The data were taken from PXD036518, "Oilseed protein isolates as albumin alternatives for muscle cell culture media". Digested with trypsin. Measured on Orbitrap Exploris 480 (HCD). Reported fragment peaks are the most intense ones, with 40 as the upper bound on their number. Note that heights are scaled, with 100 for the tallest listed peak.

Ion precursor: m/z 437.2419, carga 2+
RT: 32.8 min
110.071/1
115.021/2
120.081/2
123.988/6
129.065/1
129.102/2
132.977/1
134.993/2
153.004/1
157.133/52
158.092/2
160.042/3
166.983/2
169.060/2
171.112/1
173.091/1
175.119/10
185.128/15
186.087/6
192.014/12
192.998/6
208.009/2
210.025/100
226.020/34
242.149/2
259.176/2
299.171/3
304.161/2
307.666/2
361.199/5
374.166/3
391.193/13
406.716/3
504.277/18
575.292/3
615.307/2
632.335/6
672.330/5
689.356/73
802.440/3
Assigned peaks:
ion	m/z
y1 +R	175.119
y2 +E	304.161
y3 +S	391.193
y4 +I	504.277
y5 +Q	632.335
y6 +G	689.356
y7 +L	802.440
b2 +AL	185.128
b3 +G	242.149
y1-17	158.092
y3-17	374.166
y5-17	615.307
y5-18^2	307.666
y6-17	672.330
a2	157.133
int(LG)	171.112
int(GQ)	186.087
int(LGQ)	299.171
Potential peptides:
#1 ALGQISER: 0.70
#2 ALGQLSER: 0.30
Leucine and isoleucine cannot be told apart here.
Observed mass: 872.469 Da